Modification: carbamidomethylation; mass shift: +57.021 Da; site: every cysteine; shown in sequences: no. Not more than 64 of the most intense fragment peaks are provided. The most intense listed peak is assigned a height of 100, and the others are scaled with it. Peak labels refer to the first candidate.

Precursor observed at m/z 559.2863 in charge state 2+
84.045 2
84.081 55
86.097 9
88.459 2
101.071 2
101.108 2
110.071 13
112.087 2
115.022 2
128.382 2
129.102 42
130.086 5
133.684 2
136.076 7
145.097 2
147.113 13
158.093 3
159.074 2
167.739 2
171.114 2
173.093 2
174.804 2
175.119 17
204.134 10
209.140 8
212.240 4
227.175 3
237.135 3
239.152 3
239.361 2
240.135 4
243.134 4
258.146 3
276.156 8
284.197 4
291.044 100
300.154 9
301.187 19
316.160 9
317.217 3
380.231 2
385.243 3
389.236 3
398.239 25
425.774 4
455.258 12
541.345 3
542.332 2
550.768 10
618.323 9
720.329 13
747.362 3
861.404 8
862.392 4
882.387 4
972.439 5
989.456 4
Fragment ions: [(147.113, "y1"), (204.134, "y2"), (301.187, "y3"), (398.239, "y4"), (455.258, "y5"), (618.323, "y6"), (747.362, "y7"), (861.404, "y8"), (989.456, "y9"), (720.329, "b6"), (129.102, "y1-H2O"), (130.086, "y1-NH3"), (380.231, "y4-H2O"), (972.439, "y9-NH3"), (239.152, "b2-H2O"), (240.135, "b2-NH3"), (101.108, "a1"), (550.768, "precursor-NH3(2+)"), (84.045, "immonium E-H2O"), (84.081, "immonium K-NH3"), (101.071, "immonium Q"), (136.076, "immonium Y")]
First choice: KQNEYGPPGK 0.99
Molecular formula: C49H76N14O16
Backbone bonds with an ion: 9 of 9
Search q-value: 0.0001
Measured neutral mass: 1116.558 Da
Order not shown by the fragments: none

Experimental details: Conditions of this sample: organism: human gut metagenome; material: feces; clinical group: healthy; extract: protein fraction from sequential DNA/RNA/protein extraction, in-gel tryptic digest. Protease: trypsin. The data come from Q Exactive HF.